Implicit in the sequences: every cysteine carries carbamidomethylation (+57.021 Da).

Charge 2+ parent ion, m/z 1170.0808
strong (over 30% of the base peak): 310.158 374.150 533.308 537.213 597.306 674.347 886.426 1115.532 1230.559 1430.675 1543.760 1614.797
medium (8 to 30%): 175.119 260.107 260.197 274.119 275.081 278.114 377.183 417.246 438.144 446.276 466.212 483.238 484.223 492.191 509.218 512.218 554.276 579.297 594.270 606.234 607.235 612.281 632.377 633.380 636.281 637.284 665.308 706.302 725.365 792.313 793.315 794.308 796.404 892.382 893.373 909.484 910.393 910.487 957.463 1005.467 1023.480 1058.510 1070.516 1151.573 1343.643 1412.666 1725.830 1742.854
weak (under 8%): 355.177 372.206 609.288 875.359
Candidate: IEK[+226.0776]QAISLDGTAPDQELER 90%
Elemental formula: C99H163N27O36S
Error: -0.2 ppm
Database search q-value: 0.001
Observed mass: 2338.147 Da
Residues whose order the peaks leave open: I1-K3, P13-D14, Q15-E16, L17-E18
Interpreted peaks:
- 175.119: y1+
- 417.246: y3+
- 466.212: int. EK[+226.0776]-H2O
- 483.238: int. K[+226.0776]Q
- 484.223: int. EK[+226.0776]
- 554.276: int. K[+226.0776]QA
- 579.297: b3-H2O+
- 594.270: int. EK[+226.0776]Q-H2O
- 597.306: b3+
- 612.281: int. EK[+226.0776]Q
- 674.347: y5+
- 725.365: b4+
- 796.404: b5+
- 886.426: y7+
- 909.484: b6+
- 957.463: y8+
- 1058.510: y9+
- 1115.532: y10+
- 1230.559: y11+
- 1343.643: y12+
- 1412.666: y13-H2O+
- 1430.675: y13+
- 1543.760: y14+
- 1614.797: y15+
- 1725.830: y16-NH3+
- 1742.854: y16+

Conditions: The sample analysed here came from Drosophila melanogaster. enzyme=trypsin. Precursors were fragmented using HCD; instrument: Orbitrap Eclipse.